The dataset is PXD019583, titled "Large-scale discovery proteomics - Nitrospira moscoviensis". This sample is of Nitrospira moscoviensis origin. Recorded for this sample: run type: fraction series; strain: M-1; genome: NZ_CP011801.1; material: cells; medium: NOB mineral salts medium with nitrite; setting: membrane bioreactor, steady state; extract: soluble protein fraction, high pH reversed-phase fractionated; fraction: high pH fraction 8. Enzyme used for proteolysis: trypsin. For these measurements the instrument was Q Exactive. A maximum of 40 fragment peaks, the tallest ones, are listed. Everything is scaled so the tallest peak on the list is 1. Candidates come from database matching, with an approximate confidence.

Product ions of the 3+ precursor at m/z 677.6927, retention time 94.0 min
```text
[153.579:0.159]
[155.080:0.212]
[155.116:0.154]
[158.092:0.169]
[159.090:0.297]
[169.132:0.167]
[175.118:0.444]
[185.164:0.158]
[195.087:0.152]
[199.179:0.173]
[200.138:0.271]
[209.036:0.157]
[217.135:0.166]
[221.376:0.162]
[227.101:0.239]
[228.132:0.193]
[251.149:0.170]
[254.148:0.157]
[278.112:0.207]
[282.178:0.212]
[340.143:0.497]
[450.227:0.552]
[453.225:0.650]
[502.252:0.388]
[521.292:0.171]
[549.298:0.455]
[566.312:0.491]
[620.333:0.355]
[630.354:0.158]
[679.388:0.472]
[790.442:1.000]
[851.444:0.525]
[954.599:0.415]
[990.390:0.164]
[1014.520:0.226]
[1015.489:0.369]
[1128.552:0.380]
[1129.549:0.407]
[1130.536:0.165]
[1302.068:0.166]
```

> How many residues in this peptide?
A total of 19 residues.

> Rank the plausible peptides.
AMHLIIDGYNLLGAVSSTR
Conf.: 99%

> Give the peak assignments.
790.442 (y8); 453.225 (b4); 450.227 (y4); 851.444 (b8); 340.143 (b3); 566.312 (b5); 679.388 (b6); 549.298 (y5); 175.118 (y1); 1129.549 (b10 isotope); 1128.552 (b10); 620.333 (y6); 200.138 (NL-CO internal); 1014.520 (b9); 278.112 (YN internal); 228.132 (NL internal); 251.149 (HL internal); 158.092 (y1-NH3)

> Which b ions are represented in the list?
b3, b4, b5, b6, b8, b9 and b10.